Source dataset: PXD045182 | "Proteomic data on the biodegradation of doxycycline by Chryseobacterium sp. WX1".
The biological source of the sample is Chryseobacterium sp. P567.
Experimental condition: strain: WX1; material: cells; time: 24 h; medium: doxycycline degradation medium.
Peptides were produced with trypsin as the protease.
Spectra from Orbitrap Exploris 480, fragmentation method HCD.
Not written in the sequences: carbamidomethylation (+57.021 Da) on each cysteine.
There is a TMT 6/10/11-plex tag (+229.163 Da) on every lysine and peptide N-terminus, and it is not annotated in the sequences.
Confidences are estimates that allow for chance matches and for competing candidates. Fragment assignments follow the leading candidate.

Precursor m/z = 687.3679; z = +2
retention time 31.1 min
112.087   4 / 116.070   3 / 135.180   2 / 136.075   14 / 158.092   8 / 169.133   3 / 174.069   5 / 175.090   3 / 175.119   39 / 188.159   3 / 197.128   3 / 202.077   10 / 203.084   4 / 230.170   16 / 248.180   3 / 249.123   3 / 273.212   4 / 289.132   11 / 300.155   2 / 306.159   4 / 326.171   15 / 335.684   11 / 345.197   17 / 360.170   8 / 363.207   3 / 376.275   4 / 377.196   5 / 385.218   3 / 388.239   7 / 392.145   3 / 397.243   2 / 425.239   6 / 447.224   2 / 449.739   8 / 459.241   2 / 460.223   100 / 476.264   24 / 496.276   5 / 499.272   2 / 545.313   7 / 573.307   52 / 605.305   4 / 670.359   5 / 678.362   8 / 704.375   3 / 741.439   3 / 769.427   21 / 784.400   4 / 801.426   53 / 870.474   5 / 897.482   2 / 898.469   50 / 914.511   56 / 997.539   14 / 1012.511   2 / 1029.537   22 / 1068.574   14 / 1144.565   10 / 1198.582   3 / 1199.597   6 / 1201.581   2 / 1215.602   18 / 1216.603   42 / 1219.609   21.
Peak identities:
immonium R-NH3 112.087
y1-NH3 158.092
int. PV-CO 169.133
int. AM-CO 175.090
y1 175.119
int. PV 197.128
int. AM 203.084
whole tag 230.170
y2-NH3 289.132
int. EVA 300.155
y2 306.159
int. DIP 326.171
b1 345.197
y3-NH3 360.170
y3 377.196
int. DIPV 425.239
y4-NH3 459.241
b2 460.223
y4 476.264
int. PVEVA 496.276
a3 545.313
b3 573.307
y5 605.305
b4 670.359
p-H2O++ 678.362
y6 704.375
b5 769.427
y7-NH3 784.400
y7 801.426
a6 870.474
y8-NH3 897.482
b6 898.469
y8 914.511
b7 997.539
y9-NH3 1012.511
y9 1029.537
b8 1068.574
Best candidate: DDIPVEVAMR
Confidence in the match: 99%
PTMs: only the fixed ones | Elemental formula: C56[13C]4H101N14[15N]O19S | Theoretical neutral mass: 1372.7223 Da | Mass error: -0.8 ppm | Measured neutral mass: 1372.721 Da